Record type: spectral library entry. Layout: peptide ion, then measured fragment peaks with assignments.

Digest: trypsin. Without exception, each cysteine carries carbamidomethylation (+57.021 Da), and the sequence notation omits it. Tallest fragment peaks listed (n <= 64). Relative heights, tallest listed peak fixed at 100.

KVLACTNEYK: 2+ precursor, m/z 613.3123
84.093 = 14%, 129.103 = 23% = y1-H2O, 136.083 = 7%, 147.113 = 7% = y1, 183.157 = 7%, 211.128 = 7%, 213.159 = 7%, 286.147 = 14%, 292.161 = 10% = y2-H2O, 310.187 = 14% = y2
311.135 = 11%, 327.126 = 7%, 345.153 = 9%, 368.155 = 9%, 385.265 = 7%, 421.212 = 7% = y3-H2O, 433.220 = 7%, 439.209 = 7% = y3, 447.163 = 7% = internal ACTN, 449.220 = 7%
467.248 = 7%, 485.366 = 53%, 553.256 = 9% = y4, 572.326 = 9% = b5, 576.221 = 11%, 596.286 = 9%, 611.323 = 12%, 690.288 = 7%, 738.436 = 7%, 814.323 = 11% = y6
814.377 = 9%, 815.333 = 12%, 816.376 = 5%, 866.406 = 5%, 885.387 = 54% = y7, 916.453 = 21% = b8, 949.554 = 12%, 996.475 = 17%, 998.430 = 32%, 998.471 = 100% = y8
998.505 = 14%, 1097.547 = 18% = y9, 1098.526 = 16%, 1189.606 = 9%, 1226.667 = 37%
Estimated confidence: 99%

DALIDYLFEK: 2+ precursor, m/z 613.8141
86.092 = 25%, 87.041 = 10%, 89.055 = 10%, 120.077 = 10% = Imm-F, 133.083 = 13%, 136.080 = 11%, 159.069 = 15%, 177.107 = 10%, 187.063 = 27%, 199.172 = 10%
201.100 = 9%, 229.116 = 10%, 240.121 = 8%, 251.096 = 12%, 258.145 = 12% = y2-H2O, 272.158 = 15% = a3, 276.147 = 17% = y2, 277.107 = 8%, 279.092 = 20%, 300.141 = 8%
300.155 = 21% = b3, 347.194 = 7%, 385.225 = 5%, 392.174 = 39% = internal IDY, 403.260 = 9%, 423.206 = 10%, 423.222 = 13% = y3, 432.252 = 5%, 460.262 = 8%, 477.250 = 10%
492.288 = 6%, 505.242 = 6%, 505.294 = 5%, 523.383 = 5%, 531.311 = 10%, 536.302 = 5% = y4, 537.307 = 8%, 539.252 = 7% = internal DYLF, 630.260 = 5%, 638.349 = 5%
655.346 = 5%, 660.348 = 17%, 683.375 = 7%, 699.373 = 15% = y5, 700.397 = 5%, 726.341 = 7%, 726.401 = 6%, 814.401 = 100% = y6, 815.429 = 13%, 869.483 = 5%
886.466 = 5%, 927.475 = 44% = y7, 927.529 = 10%, 928.459 = 12%, 928.512 = 23%, 1040.556 = 7% = y8, 1040.604 = 7%, 1041.576 = 13%, 1091.521 = 3%, 1108.505 = 3%
1110.535 = 3%, 1305.709 = 5%, 1319.684 = 3%, 1566.826 = 9%
Estimated confidence: 99%